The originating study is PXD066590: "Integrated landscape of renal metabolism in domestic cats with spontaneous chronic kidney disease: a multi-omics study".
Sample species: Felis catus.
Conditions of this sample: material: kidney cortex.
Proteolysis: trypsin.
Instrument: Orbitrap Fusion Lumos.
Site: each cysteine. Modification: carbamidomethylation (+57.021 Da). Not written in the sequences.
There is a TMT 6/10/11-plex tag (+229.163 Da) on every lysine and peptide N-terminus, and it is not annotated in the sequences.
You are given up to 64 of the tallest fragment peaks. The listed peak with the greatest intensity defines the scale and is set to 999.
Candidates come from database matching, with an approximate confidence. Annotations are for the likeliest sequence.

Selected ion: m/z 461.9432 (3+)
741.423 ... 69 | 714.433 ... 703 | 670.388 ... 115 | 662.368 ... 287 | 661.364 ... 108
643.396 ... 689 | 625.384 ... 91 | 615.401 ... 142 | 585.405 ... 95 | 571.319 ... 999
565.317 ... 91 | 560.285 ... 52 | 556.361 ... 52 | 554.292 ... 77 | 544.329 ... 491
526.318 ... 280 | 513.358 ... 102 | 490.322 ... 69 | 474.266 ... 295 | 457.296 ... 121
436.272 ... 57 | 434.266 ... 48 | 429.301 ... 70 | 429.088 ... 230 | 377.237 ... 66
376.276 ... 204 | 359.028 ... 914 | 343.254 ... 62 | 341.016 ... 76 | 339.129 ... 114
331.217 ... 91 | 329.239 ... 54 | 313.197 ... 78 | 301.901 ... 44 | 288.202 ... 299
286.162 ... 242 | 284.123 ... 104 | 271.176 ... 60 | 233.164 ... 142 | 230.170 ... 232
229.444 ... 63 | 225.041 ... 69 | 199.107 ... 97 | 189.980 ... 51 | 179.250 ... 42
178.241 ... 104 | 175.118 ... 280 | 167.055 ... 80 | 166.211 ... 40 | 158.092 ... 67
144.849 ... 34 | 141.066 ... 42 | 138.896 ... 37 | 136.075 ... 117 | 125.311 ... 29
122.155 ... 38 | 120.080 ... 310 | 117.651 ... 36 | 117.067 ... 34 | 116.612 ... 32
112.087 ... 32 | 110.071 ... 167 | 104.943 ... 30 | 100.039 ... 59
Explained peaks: 175.118 y1, 288.202 y2, 474.266 y4, 571.319 y5, 286.162 y5²⁺, 670.388 y6, 741.423 y7, 457.296 b3, 544.329 b4, 643.396 b5, 714.433 b6, 158.092 y1-NH3, 271.176 y2-NH3, 554.292 y5-NH3, 526.318 b4-H2O, 625.384 b5-H2O, 429.301 a3, 615.401 a5, 284.123 internal PGE, 112.087 imm R-NH3, 230.170 tag ion
Assignment: GGLSVAVPGEIR
Match confidence: 0.99
PTMs: only the fixed ones
Molecular formula: C58[13C]4H107N16[15N]O18
Calculated monoisotopic mass: 1382.8085 Da
Precursor error: -0.5 ppm
Bonds covered: 8 of 11
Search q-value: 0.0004
Source protein: Glutathione hydrolase (GGT1, A0ABI7Z0N0)
Residues: 127-138
Precursor neutral mass: 1382.808 Da
Residues whose order the peaks leave open: G1-L3, G9-E10